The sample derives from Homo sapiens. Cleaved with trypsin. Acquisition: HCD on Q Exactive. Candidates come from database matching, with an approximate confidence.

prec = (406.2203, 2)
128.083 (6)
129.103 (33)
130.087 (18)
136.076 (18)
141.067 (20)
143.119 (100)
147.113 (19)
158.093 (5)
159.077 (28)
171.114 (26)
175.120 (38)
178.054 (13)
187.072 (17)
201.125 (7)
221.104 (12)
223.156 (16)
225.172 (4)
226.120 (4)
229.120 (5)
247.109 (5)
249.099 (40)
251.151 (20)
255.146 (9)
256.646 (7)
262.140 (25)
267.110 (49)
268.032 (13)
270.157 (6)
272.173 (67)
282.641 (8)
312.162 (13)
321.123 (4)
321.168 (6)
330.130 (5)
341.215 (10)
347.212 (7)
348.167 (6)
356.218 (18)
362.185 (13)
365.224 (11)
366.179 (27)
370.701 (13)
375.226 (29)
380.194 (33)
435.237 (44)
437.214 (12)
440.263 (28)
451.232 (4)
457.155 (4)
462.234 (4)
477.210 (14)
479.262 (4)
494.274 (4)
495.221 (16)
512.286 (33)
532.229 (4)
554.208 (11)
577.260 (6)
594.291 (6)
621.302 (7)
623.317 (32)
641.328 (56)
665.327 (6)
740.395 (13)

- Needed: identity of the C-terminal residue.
  Lysine, K.

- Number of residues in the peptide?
  Number of residues: 7.

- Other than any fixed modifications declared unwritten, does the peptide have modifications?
  Modified: yes (deamidation on N6).

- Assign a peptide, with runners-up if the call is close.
  AVEHIN[Deamidated]K
Match confidence: secure
Other candidates: none

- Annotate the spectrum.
  129.103 = y1-H2O, 130.087 = y1-NH3, 143.119 = a2, 147.113 = y1, 171.114 = b2, 256.646 = y4++, 262.140 = y2, 312.162 = y5-H2O++, 321.168 = y5++, 348.167 = int(VEH-H2O), 362.185 = y6-NH3++, 366.179 = int(VEH), 370.701 = y6++, 375.226 = y3, 380.194 = int(EHI), 437.214 = b4, 479.262 = int(VEHI), 494.274 = y4-H2O, 495.221 = int(EHIN[Deamidated]), 512.286 = y4, 623.317 = y5-H2O, 641.328 = y5, 665.327 = b6, 740.395 = y6

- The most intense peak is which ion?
  m/z 143.119 = a2; the first 2 residues (AV), charge 1+, minus CO.

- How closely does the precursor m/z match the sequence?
  Calculated m/z: 406.2191; error: +3.1 ppm.

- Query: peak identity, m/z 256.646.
  The peak at m/z 256.646 is y4++: the last 4 residues (HINK), charge 2+.

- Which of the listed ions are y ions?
  y1, y2, y3, y4, y5 and y6.